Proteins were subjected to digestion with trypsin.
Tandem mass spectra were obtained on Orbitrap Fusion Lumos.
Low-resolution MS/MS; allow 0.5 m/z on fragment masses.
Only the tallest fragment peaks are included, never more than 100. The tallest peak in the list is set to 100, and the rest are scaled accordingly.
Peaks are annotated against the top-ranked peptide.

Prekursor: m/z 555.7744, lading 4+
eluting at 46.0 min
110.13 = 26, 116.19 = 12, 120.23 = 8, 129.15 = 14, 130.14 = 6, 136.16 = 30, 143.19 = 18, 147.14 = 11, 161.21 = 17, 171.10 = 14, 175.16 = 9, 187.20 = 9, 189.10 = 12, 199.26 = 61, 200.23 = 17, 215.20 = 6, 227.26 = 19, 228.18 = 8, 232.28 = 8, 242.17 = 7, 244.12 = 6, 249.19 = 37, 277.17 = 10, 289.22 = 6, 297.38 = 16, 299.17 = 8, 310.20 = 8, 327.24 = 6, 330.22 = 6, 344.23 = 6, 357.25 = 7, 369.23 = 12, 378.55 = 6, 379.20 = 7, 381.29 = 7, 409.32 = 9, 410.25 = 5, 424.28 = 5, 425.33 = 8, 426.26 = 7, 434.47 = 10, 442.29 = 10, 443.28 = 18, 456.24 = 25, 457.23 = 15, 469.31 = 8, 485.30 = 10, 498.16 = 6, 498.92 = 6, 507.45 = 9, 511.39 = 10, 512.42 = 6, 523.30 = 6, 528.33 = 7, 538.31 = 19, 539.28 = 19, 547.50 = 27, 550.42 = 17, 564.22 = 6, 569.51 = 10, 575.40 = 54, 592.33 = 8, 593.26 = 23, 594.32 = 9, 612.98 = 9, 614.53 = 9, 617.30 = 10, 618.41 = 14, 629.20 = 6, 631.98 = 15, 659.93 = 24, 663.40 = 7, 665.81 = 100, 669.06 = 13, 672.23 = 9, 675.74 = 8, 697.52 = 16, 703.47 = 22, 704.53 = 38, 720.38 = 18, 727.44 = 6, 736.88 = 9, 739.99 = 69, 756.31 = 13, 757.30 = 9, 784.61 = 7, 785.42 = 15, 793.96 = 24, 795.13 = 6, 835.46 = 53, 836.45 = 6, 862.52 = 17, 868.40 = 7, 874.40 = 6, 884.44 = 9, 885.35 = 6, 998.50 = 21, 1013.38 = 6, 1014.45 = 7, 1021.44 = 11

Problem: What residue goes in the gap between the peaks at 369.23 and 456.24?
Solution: The observed gap, 87.01, agrees with the residue mass of serine (S), 87.03.

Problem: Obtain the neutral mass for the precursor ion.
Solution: Evaluating 4 × (m/z − 1.00728) gives 2219.068 Da.

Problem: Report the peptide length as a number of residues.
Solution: Residues: 19.

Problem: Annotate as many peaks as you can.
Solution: y1 (175.16); y2 (232.28); y3 (369.23); y4 (456.24); y5 (593.26); y5^2 (297.38); y6 (756.31); y7 (884.44); y8 (1013.38); y8^2 (507.45); y10^2 (614.53); b2 (227.26); b12^2 (669.06); y2-NH3 (215.20); b3-H2O (310.20); b6-H2O (617.30); a2 (199.26); y14^3 or y5-H2O (575.40); H immonium (110.13); Y immonium (136.16); y5 13C (594.32); y7 13C (885.35)

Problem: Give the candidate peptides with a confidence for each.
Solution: {"LLTGIHNEDTIEQYHSHGR": "99%"}